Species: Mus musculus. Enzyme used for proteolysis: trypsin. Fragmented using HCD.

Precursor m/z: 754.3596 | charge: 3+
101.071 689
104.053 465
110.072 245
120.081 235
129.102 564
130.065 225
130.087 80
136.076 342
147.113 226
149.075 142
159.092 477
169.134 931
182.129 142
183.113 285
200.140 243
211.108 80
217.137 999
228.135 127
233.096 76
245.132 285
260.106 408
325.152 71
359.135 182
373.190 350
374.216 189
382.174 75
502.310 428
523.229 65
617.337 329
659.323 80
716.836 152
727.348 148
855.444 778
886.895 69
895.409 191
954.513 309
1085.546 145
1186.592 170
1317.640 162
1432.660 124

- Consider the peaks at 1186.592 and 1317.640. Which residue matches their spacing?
  A difference of 131.048 is observed; it matches methionine (M), residue mass 131.040.

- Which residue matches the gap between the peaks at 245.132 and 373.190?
  Observed 128.058, residue mass 128.059, matched to glutamine (Q).

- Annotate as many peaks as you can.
  217.14 is a2, 855.44 is y7, 101.07 is Imm-Q, 129.10 is y1-H2O, 159.09 is Imm-W, 104.05 is Imm-M, 502.31 is y4, 260.11 is int. MQ, 373.19 is b3, 617.34 is y5, 954.51 is y8, 245.13 is b2, 110.07 is Imm-H, 200.14 is int. QV-CO, 147.11 is y1, 895.41 is y15²⁺, 359.14 is int. GWD, 1186.59 is y10, 1317.64 is y11, 716.84 is y12²⁺, 1085.55 is y9, 228.14 is int. QV, 1432.66 is y12, 130.09 is y1-NH3, 659.32 is y11²⁺, 233.10 is int. MT, 886.90 is y15-NH3²⁺

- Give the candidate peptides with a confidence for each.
  IMQVNGWDMTMVTHDQARK
Estimated probability: 99%
Alternative assignments: none in contention

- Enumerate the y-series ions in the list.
  y1, y4, y5, y7, y8, y9, y10, y11, y12 and y15.

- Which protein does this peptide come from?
  Tax1-binding protein 3 (Tax1bp3, Q9DBG9), residues 77 to 95.

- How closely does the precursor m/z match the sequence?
  The computed m/z is 754.3590; the error is therefore +0.8 ppm.

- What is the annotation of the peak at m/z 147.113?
  m/z 147.113 is assigned as y1, that is, the last residue (K), charge 1+.